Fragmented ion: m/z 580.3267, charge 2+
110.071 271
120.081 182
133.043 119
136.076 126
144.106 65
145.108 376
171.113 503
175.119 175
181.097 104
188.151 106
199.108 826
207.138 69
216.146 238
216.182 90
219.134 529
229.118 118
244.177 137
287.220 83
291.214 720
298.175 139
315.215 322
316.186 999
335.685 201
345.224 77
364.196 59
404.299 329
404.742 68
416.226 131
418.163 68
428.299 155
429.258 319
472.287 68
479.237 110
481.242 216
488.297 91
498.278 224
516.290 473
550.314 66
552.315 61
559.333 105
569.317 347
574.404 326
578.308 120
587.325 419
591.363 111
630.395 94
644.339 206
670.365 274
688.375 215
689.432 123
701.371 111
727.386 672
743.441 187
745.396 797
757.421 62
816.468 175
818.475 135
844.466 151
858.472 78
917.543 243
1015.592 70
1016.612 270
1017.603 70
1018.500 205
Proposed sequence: [+144.1021]-AVNSATGVPTV (0.99)
PTMs: an iTRAQ 4-plex tag on the N-terminus
Chemical formula: C47[13C]3H86N13[15N]O17
Calculated mass: 1158.6366 Da
Intensity explained: 58%
Bond coverage: 9 of 10
Observed mass: 1158.639 Da
Order not shown by the fragments: T10-V11
Interpreted peaks: {"219.134": "y2", "316.186": "y3", "216.146": "b1", "315.215": "b2", "429.258": "b3", "516.290": "b4", "587.325": "b5", "688.375": "b6", "745.396": "b7", "844.466": "b8", "298.175": "y3-H2O", "498.278": "b4-H2O", "569.317": "b5-H2O", "670.365": "b6-H2O", "727.386": "b7-H2O", "188.151": "a1", "287.220": "a2", "488.297": "a4", "559.333": "a5", "816.468": "a8", "171.113": "internal PT-CO", "181.097": "internal PT-H2O", "199.108": "internal PT", "145.108": "cleaved tag"}

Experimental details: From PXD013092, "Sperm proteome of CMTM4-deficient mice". The material is from Mus musculus. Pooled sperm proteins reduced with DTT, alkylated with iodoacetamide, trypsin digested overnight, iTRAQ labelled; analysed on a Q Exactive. Sample conditions: material: sperm; itraq mix: Cmtm4 knockout and wild type. The digesting enzyme was trypsin. The experiment used Q Exactive as its mass spectrometer.